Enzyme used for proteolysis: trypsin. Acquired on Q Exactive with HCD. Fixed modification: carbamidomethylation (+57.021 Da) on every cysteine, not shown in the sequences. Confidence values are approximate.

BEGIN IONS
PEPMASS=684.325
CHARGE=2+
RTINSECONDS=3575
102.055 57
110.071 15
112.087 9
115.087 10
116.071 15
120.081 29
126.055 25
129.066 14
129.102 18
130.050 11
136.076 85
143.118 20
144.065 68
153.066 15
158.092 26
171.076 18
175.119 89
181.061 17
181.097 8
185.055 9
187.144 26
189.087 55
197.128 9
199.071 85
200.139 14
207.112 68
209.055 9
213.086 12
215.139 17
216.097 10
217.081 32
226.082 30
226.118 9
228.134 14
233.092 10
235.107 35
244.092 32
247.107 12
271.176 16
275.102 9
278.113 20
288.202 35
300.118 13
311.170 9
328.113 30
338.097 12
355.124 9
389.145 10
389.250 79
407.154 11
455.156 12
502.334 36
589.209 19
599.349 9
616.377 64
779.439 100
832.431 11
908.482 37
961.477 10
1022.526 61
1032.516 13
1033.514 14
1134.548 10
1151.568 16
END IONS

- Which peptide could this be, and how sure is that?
  DTENEYNITLR
Confidence: secure, 99%

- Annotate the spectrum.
  imm E = 102.055, imm R-NH3 = 112.087, imm Y = 136.076, y1-NH3 = 158.092, y1 = 175.119, internal IT-CO = 187.144, a2 = 189.087, internal IT-H2O = 197.128, b2-H2O = 199.071, internal NI-CO = 200.139, internal IT = 215.139, internal EN-CO = 216.097, b2 = 217.081, internal EN-H2O = 226.082, internal NI = 228.134, internal EN = 244.092, y2-NH3 = 271.176, internal YN = 278.113, y2 = 288.202, b3-H2O = 328.113, internal NEY-H2O = 389.145, y3 = 389.250, internal NEY = 407.154, y4 = 502.334, b5 = 589.209, y5-NH3 = 599.349, y5 = 616.377, y6 = 779.439, y7 = 908.482, y8 = 1022.526, y9-NH3 = 1134.548, y9 = 1151.568